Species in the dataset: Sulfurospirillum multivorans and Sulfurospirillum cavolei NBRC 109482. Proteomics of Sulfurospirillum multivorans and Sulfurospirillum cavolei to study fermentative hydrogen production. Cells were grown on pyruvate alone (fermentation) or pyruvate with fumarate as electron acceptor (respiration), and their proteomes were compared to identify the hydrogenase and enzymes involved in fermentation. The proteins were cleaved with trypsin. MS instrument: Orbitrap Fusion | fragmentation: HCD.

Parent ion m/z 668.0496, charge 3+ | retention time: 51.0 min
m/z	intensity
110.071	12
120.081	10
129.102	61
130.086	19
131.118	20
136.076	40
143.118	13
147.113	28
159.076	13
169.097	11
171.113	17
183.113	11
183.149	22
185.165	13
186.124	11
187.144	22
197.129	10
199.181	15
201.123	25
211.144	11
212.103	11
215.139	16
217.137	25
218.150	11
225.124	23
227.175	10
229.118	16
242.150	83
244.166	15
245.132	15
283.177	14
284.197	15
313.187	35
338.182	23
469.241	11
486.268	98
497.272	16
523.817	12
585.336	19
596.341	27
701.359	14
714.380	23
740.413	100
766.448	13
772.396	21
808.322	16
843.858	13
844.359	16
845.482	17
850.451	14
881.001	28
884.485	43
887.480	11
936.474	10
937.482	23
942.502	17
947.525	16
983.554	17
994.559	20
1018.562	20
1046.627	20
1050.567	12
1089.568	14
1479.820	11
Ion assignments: y1 +K (147.113); y4 +PNQ (486.268); y5 +V (585.336); y6 +E (714.380); y8 +GI (884.485); y9 +V (983.554); y14 (1479.820); y14^2+ (740.413); y16^2+ +PI (845.482); y17^2+ +A (881.001); b2 +IQ (242.150); b3 +A (313.187); y1-H2O (129.102); y1-NH3 (130.086); y4-NH3 (469.241); b2-NH3 (225.124); int. GI-CO (143.118); int. AP (169.097); int. GI (171.113); int. PI-CO (183.149); int. GK (186.124); int. VP (197.129); int. EV-CO (201.123); int. PI (211.144); int. PN (212.103); int. EV (229.118); int. PGK (283.177); int. PGKDV (497.272); int. PGKDVV (596.341)
What it could be:
1) IQAPIPGKDVVGIEVPNQK | confident
Chemical formula: C90H152N24O27; Theoretical neutral mass: 2001.1259 Da; Precursor mass error: +0.5 ppm; Matched intensity: 59%; Backbone bonds with an ion: 9 of 18; From protein: Cell division protein FtsK (ftsK, A0AA86DY68); Residues: 313-331; Protein's organism: Sulfurospirillum multivorans; Observed mass: 2001.127 Da; Stretches of unproven order: I1-Q2, P4-I5, P6-V10, G12-I13, P16-Q18